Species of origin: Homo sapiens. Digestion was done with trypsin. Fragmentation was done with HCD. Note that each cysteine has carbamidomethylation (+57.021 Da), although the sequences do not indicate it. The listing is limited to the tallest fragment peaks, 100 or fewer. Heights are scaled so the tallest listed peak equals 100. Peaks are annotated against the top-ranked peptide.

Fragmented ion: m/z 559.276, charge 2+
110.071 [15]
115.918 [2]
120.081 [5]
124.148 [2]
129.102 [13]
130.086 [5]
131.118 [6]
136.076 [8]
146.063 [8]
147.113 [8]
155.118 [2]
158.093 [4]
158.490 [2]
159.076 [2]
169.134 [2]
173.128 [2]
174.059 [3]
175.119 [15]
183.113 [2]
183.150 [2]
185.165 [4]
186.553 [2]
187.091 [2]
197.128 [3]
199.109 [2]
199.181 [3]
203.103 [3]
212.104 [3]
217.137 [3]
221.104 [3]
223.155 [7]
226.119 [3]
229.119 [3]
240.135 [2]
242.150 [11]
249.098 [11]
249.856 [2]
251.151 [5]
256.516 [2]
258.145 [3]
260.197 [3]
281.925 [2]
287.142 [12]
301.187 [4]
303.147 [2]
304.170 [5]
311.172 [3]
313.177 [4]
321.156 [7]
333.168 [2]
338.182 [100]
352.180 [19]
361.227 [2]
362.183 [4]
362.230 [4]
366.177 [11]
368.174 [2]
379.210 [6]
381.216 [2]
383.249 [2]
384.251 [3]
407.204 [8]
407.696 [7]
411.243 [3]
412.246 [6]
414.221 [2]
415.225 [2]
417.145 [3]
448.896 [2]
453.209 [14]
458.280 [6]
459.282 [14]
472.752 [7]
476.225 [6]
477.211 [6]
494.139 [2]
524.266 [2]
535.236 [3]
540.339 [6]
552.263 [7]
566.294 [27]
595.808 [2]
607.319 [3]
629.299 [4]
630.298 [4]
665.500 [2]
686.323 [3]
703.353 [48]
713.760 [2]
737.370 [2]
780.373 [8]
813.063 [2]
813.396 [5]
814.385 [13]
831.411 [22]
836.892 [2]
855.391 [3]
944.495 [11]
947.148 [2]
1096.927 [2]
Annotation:
175.119,y1
338.182,y2
453.209,y3
566.294,y4
703.353,y5
352.180,y5++
831.411,y6
944.495,y7
472.752,y7++
174.059,b1
287.142,b2
552.263,b4
780.373,b6
158.093,y1-NH3
321.156,y2-NH3
686.323,y5-NH3
813.396,y6-H2O
814.385,y6-NH3
407.204,y6-H2O++
407.696,y6-NH3++
535.236,b4-NH3
146.063,a1
524.266,a4
223.155,HI-CO internal
229.119,ID internal
242.150,LQ internal
251.151,HI internal
366.177,HID internal
379.210,LQH internal
110.071,immonium H
136.076,immonium Y
Proposed peptides: {"(+42.01)-MLQHIDYR": "near certain, 99%"}
Modifications: acetylation on the N-terminus
Chemical formula: C49H76N14O14S
Observed mass: 1116.537 Da